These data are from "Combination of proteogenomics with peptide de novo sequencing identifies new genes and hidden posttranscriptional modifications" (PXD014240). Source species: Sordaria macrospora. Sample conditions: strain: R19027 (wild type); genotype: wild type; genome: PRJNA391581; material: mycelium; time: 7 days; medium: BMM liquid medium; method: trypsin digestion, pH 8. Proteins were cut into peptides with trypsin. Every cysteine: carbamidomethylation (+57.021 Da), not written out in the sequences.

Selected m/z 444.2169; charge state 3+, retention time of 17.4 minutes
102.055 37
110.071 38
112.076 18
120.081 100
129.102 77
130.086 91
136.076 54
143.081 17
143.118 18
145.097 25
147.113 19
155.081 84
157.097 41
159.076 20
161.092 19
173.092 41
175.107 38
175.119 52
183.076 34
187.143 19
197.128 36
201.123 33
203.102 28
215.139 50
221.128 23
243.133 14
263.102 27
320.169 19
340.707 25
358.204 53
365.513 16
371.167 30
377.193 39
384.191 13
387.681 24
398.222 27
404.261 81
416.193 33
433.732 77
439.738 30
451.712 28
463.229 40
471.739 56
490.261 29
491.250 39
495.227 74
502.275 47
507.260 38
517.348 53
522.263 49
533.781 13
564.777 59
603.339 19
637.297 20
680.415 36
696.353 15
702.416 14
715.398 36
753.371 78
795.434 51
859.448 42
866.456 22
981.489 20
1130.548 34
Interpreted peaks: 102.055: a1, 136.076: Imm-Y, 173.092: a2, 175.119: y1, 183.076: b2-H2O, 340.707: y5^2+, 398.222: y6^2+, 404.261: y3, 439.738: y7-CH4SO^2+, 463.229: y7-NH3^2+, 471.739: y7^2+, 490.261: y8-CH4SO^2+, 517.348: y4, 522.263: y8^2+, 680.415: y5, 795.434: y6, 1130.548: y9
Potential peptides:
- EASTM(ox)DYITKR 99%
Mods: oxidation on M5 | Chemical formula: C55H91N15O21S | Matched intensity: 30% | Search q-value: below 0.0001 | Protein: 5'-deoxynucleotidase (SMACR_01136, A0A8S8ZU13) | Position in protein: 141-151 | Species: Sordaria macrospora | Order not shown by the fragments: E1-A2, T9-K10